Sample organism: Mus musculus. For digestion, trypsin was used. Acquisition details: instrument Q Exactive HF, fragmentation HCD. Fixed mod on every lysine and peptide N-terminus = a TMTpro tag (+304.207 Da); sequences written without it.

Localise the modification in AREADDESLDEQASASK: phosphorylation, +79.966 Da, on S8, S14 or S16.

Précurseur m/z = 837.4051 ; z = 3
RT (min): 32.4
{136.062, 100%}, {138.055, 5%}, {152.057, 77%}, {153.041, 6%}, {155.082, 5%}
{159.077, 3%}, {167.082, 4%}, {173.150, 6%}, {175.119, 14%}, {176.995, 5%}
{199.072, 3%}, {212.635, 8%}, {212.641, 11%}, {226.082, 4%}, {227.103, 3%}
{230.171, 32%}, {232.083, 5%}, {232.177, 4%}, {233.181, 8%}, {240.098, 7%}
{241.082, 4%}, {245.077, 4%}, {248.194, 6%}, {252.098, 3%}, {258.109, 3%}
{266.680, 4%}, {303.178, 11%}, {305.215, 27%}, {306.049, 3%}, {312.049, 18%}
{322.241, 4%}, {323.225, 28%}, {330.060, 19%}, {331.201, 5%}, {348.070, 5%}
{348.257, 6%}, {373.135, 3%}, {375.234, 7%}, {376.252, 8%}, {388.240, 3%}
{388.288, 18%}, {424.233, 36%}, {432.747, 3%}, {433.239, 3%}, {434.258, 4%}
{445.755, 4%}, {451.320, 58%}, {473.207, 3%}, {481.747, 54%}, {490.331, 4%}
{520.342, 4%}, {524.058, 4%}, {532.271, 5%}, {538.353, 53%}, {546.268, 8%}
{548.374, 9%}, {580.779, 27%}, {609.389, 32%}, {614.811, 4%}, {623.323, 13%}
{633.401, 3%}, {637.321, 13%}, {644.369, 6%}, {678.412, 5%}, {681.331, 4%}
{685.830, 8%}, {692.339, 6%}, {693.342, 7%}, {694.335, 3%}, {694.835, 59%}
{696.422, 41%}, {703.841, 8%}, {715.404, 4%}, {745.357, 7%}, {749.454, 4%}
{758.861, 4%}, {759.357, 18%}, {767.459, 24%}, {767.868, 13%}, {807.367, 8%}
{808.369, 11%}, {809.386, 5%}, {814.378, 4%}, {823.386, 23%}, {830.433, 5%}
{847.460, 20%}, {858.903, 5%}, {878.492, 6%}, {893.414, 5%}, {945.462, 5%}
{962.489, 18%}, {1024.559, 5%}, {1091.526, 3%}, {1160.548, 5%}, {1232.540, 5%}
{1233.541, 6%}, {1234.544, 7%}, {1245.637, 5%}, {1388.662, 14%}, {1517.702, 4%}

The modification is placed on S8, which gives AREADDES[Phospho]LDEQASASK. ion(s): y4 at 696.422, y5 at 767.459 and y7 at 1024.559 | fits: S8 | does not fit: S14. S8 fits y2 at 538.353, y3 at 609.389 and y4 at 696.422; the alternative, S16, fails to.

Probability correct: 99%
Fragment annotation: 694.835 -> b10-H3PO4 2+, 451.320 -> y1, 481.747 -> b6 2+, 538.353 -> y2, 696.422 -> y4, 424.233 -> b5 2+, 609.389 -> y3, 305.215 -> cleaved tag, 580.779 -> b8-H3PO4 2+, 767.459 -> y5, 823.386 -> b12-H3PO4 2+, 847.460 -> b5, 759.357 -> b11-H3PO4 2+, 962.489 -> b6, 1388.662 -> b10-H3PO4, 637.321 -> b9-H3PO4 2+, 376.252 -> b1, 546.268 -> b7 2+, 240.098 -> int(EQ-H2O), 878.492 -> y6-NH3, 644.369 -> b3-NH3, 348.257 -> a1, 830.433 -> b5-NH3, 1160.548 -> b8-H3PO4, 858.903 -> b13-H3PO4 2+, 945.462 -> b6-NH3, 331.201 -> b3 2+, 678.412 -> y4-H2O, 1024.559 -> y7, 749.454 -> y5-H2O, 715.404 -> b4-NH3, 245.077 -> int(DE), 1517.702 -> b11-H3PO4, 266.680 -> b2 2+, 520.342 -> y2-H2O, 633.401 -> a3, 258.109 -> int(EQ), 159.077 -> int(AS), 1091.526 -> b7, 373.135 -> int(DEQ)